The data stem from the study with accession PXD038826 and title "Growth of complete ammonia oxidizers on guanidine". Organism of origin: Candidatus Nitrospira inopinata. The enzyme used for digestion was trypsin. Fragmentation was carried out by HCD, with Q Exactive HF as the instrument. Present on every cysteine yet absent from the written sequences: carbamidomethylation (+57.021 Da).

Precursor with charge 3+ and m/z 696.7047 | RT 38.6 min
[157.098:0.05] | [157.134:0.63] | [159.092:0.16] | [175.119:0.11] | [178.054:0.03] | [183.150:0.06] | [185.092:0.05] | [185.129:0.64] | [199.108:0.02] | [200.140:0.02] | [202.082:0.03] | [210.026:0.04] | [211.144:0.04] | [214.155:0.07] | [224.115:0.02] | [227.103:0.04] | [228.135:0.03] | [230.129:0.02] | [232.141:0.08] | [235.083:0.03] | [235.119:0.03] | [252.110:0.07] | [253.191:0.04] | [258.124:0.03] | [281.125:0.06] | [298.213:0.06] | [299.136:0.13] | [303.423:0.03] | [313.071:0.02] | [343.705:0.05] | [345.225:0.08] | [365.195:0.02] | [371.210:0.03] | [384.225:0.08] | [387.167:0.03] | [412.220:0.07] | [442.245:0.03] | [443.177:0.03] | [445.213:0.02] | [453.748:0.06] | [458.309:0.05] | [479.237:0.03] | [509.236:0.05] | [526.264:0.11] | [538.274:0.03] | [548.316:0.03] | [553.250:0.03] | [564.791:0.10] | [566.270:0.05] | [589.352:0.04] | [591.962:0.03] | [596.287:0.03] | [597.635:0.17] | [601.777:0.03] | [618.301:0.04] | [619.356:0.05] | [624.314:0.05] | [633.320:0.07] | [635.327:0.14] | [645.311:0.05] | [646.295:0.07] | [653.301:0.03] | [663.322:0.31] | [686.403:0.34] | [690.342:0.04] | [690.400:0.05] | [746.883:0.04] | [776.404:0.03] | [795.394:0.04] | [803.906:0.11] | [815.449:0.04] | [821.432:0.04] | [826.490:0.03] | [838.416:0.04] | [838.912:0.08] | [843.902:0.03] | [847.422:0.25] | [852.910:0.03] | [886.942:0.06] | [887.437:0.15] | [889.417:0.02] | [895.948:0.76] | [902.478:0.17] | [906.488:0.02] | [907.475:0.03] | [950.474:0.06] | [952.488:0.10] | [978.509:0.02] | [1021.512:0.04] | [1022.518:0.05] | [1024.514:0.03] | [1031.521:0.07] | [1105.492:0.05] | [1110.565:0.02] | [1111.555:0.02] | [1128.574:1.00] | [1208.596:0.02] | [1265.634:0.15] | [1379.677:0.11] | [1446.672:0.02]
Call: AIIPSNINHPESEPMIIGR
Posterior probability: 99%
Mods: none; Chemical formula: C91H150N26O28S; Mass error: +4.3 ppm; Bond coverage: 17 of 18; Species: Candidatus Nitrospira; Precursor neutral mass: 2087.092 Da; Order taken from the database: A1-I2
Ions assigned:
175.119 y1
232.141 y2
345.225 y3
458.309 y4
589.352 y5
686.403 y6
343.705 y6^2
815.449 y7
902.478 y8
1031.521 y9
1128.574 y10
564.791 y10^2
1265.634 y11
633.320 y11^2
1379.677 y12
690.342 y12^2
746.883 y13^2
803.906 y14^2
847.422 y15^2
895.948 y16^2
597.635 y16^3
952.488 y17^2
635.327 y17^3
185.129 b2
298.213 b3
1110.565 y10-H2O
1111.555 y10-NH3
624.314 y11-H2O^2
795.394 y14-NH3^2
838.416 y15-H2O^2
838.912 y15-NH3^2
886.942 y16-H2O^2
887.437 y16-NH3^2
157.134 a2
157.098 int. PS-CO
183.150 int. IP-CO
185.092 int. PS
199.108 int. PE-CO
200.140 int. NI-CO
202.082 int. SN
211.144 int. IP
224.115 int. NH-CO
227.103 int. PE
228.135 int. NI
235.119 int. HP
252.110 int. NH
281.125 int. PSN-H2O
299.136 int. PSN
365.195 int. INH
412.220 int. IPSN
443.177 int. PESE
479.237 int. NINH
526.264 int. PSNIN
663.322 int. PSNINH